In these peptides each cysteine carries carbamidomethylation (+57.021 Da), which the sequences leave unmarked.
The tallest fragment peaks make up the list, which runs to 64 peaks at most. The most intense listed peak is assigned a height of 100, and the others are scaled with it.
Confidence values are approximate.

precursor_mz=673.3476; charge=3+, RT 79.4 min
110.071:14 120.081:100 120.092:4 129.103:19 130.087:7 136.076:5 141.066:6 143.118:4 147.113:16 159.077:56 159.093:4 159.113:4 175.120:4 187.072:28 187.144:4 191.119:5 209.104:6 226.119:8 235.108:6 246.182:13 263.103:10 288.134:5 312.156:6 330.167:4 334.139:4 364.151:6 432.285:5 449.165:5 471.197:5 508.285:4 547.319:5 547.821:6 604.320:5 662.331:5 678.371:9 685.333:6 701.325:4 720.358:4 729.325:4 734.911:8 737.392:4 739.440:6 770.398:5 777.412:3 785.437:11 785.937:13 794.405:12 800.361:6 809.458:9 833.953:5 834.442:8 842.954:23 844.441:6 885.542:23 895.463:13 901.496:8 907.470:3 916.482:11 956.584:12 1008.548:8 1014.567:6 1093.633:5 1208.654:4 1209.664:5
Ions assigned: 147.113 = y1+, 246.182 = y2+, 432.285 = y4+, 885.542 = y8+, 956.584 = y9+, 1093.633 = y10+, 547.319 = y10++, 1208.654 = y11+, 678.371 = y12++, 734.911 = y13++, 785.437 = y14++, 842.954 = y15++, 916.482 = y16++, 187.072 = b2+, 334.139 = b3+, 449.165 = b4+, 129.103 = y1-H2O+, 130.087 = y1-NH3+, 833.953 = y15-H2O++, 834.442 = y15-NH3++, 907.470 = y16-H2O++, 159.077 = a2+, 209.104 = internal HA, 235.108 = internal FD-CO, 263.103 = internal FD, 312.156 = internal DTL-H2O, 330.167 = internal DTL, 364.151 = internal FDT, 471.197 = internal FDHA, 110.071 = imm H, 120.081 = imm F, 547.821 = y10++ 13C, 785.937 = y14++ 13C, 1209.664 = y11+ 13C
Best hit: DAFDTLFDHAPDKLSVVK (prob. 99%)
Chemical formula: C92H140N22O29 | Theoretical neutral mass: 2017.0157 Da | Mass error: +2.6 ppm | Matched intensity: 73% | Cleavages seen: 12 of 17 | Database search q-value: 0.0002 | Protein match: Beta-parvin (PARVB, Q9HBI1) | Protein's organism: Homo sapiens

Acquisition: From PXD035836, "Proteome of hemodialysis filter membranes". The sample material stems from Homo sapiens. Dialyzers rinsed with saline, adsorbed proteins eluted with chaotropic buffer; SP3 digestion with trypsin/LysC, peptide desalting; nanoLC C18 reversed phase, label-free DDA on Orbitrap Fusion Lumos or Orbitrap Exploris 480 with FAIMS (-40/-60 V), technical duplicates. Recorded for this sample: material: hemodialysis membrane eluate; clinical group: end stage renal disease; treatment: hemodialysis; extract: chaotropic buffer elution; time: day 5; method: Orbitrap Exploris 480 with FAIMS. The protein sample was treated with trypsin for digestion. Fragmentation method: HCD.